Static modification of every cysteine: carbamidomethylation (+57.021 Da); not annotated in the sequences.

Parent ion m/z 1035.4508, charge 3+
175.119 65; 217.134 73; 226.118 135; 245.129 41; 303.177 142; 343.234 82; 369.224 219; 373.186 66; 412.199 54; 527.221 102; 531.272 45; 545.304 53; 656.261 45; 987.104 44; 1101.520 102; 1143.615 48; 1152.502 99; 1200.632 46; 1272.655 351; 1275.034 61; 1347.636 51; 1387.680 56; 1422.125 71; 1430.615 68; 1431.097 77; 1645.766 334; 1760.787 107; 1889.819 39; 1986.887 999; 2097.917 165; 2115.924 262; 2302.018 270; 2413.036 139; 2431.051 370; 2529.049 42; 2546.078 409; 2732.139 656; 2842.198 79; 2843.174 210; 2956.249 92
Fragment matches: {"175.119": "y1", "303.177": "y2", "545.304": "y4", "1143.615": "y9", "1272.655": "y10", "1387.680": "y11", "1645.766": "y13", "1760.787": "y14", "1889.819": "y15", "1986.887": "y16", "2115.924": "y17", "2302.018": "y18", "2431.051": "y19", "2546.078": "y20", "2732.139": "y21", "1430.615": "y22^2", "245.129": "b2", "373.186": "b3", "2097.917": "y17-H2O", "2529.049": "y20-NH3", "2842.198": "y22-H2O", "2843.174": "y22-NH3", "217.134": "a2", "226.118": "internal-PQ", "412.199": "internal-PQW", "527.221": "internal-PQWD"}
Likeliest peptide: FPQWDEWEPEDEEDERALEELEQR - 0.99
Elemental formula: C135H190N34O51 | Theoretical neutral mass: 3103.3319 Da | Mass error: -0.4 ppm | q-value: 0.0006 | Source protein: ADP-ribosylation factor-like protein 10 isoform X2 (Arl10, A0A3L7HUW1) | Position in protein: 54-77 | Protein's organism: Cricetulus griseus | Residues the ladder does not order: F1-P2, R16-E20, L21-E22

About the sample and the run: Derived from Cricetulus griseus. Experimental condition: strain: CHO cells; material: cells; extract: membrane fraction. Peptides were produced with trypsin as the protease. Source instrument: Q Exactive HF. Note that fragments of known charge are reported as if singly charged.